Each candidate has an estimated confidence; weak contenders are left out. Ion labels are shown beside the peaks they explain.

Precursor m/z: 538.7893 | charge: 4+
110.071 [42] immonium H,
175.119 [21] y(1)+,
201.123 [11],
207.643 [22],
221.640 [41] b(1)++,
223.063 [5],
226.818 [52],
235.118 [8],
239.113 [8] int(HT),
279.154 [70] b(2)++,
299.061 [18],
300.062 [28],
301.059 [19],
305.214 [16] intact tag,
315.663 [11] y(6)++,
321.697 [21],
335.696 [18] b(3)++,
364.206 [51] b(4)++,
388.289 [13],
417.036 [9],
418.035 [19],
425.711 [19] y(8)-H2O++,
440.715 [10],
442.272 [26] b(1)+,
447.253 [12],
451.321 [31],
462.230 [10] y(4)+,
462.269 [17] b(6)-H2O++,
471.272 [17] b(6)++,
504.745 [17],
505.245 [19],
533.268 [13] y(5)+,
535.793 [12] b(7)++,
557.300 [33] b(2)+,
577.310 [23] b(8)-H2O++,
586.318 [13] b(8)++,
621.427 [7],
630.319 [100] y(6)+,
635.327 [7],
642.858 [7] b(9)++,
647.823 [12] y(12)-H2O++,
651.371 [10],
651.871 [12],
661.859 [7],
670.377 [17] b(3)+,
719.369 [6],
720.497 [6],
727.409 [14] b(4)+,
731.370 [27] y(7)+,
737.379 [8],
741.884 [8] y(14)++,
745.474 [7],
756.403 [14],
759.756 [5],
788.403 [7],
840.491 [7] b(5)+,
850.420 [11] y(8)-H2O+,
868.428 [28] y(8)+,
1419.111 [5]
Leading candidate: [TMTpro]-HDLGLTETLHTPAGTER, 99%
Calculated mass: 2151.1245 Da
Intensity explained: 62%
Cleavages seen: 14 of 16
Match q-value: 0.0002
Order not fixed by the main ion series: G14-E16

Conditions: The peptides result from digestion with trypsin. MS instrument: Orbitrap Fusion Lumos.